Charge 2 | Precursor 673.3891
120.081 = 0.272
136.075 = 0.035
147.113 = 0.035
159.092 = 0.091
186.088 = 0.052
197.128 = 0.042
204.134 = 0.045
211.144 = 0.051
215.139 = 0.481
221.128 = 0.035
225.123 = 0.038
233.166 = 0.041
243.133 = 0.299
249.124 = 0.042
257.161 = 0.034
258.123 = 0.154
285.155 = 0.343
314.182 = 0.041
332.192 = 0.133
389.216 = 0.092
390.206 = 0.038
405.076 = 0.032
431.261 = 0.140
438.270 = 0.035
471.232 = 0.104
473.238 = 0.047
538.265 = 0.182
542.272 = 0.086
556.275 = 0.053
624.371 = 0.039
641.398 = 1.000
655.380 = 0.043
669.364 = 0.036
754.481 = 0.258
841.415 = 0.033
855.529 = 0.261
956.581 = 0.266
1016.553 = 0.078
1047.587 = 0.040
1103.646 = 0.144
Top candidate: ELFTTLPIVQGK
Confidence: 0.99
Calculated monoisotopic mass: 1344.7653 Da
Explained intensity: 78%
Order not fixed by the main ion series: E1-L2, P7-I8
Interpreted peaks: 147.113 (y(1) +K), 204.134 (y(2) +G), 332.192 (y(3) +Q), 431.261 (y(4) +V), 641.398 (y(6) +PI), 754.481 (y(7) +L), 855.529 (y(8) +T), 956.581 (y(9) +T), 1103.646 (y(10) +F), 243.133 (b(2) +EL), 390.206 (b(3) +F), 314.182 (y(3)-H2O), 624.371 (y(6)-NH3), 225.123 (b(2)-H2O), 473.238 (b(4)-H2O), 215.139 (a(2)), 186.088 (internal-QG), 211.144 (internal-LP), 221.128 (internal-FT-CO), 249.124 (internal-FT), 285.155 (internal-VQG), 438.270 (internal-PIVQ), 120.081 (F immonium)

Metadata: Source organism: Homo sapiens. Fragment ions were generated by HCD.